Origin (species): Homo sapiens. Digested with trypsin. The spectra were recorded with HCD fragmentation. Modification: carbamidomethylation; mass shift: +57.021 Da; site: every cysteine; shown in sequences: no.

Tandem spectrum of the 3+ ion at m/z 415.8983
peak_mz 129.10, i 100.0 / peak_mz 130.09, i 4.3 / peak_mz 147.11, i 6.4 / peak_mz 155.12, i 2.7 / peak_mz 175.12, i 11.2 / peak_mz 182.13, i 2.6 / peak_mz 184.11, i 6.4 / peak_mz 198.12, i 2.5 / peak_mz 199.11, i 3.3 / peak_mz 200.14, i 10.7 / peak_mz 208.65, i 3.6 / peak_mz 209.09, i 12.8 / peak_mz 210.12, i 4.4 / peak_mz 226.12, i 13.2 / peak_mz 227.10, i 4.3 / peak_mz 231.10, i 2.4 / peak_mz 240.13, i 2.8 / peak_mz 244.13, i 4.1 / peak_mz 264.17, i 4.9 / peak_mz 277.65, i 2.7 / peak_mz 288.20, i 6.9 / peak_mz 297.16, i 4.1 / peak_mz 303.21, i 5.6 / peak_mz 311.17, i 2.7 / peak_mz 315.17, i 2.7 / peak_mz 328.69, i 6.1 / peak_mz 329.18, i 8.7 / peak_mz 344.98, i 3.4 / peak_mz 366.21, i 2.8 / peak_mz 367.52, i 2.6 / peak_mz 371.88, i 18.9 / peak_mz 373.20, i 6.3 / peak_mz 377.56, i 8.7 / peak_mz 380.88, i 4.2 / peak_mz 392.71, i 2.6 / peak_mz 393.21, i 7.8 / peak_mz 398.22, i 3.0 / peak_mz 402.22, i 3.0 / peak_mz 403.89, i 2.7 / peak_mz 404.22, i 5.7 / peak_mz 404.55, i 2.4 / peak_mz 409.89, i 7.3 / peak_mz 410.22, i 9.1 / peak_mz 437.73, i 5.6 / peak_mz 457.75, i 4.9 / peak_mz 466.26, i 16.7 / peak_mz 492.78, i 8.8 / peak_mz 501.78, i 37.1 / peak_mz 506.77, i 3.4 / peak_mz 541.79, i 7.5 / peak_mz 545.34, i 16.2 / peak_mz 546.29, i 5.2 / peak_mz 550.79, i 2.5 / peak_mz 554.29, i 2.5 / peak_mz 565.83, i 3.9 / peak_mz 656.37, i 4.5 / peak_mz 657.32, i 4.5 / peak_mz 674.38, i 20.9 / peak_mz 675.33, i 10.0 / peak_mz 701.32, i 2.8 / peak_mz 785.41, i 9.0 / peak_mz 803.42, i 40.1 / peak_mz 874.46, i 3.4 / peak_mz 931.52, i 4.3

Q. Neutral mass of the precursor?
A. Result 1244.673 Da; calc: (m/z − 1.00728) × 3.

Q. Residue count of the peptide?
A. Number of residues: 10.

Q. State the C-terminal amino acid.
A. Lysine (K)

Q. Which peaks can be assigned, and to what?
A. y1-H2O at 129.10, y1-NH3 at 130.09, y1 at 147.11, y3-NH3 2+ at 200.14, y3 2+ at 208.65, b2-H2O at 226.12, b2-NH3 at 227.10, b2 at 244.13, y4-H2O 2+ at 264.17, b5-H2O 2+ at 277.65, b3-H2O at 297.16, y2 at 303.21, b3 at 315.17, y5-H2O 2+ at 328.69, y5-NH3 2+ at 329.18, y9 3+ at 377.56, y6-H2O 2+ at 393.21, y6 2+ at 402.22, precursor-H2O 3+ at 409.89, precursor-NH3 3+ at 410.22, y7-NH3 2+ at 457.75, y7 2+ at 466.26, y8-H2O 2+ at 492.78, y8 2+ at 501.78, y4 at 545.34, b5-H2O at 554.29, y9 2+ at 565.83, y5-H2O at 656.37, y5 at 674.38, y6-H2O at 785.41, y6 at 803.42, y7 at 931.52

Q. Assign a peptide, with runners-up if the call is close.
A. DKAKEEELRK (prob. 0.99)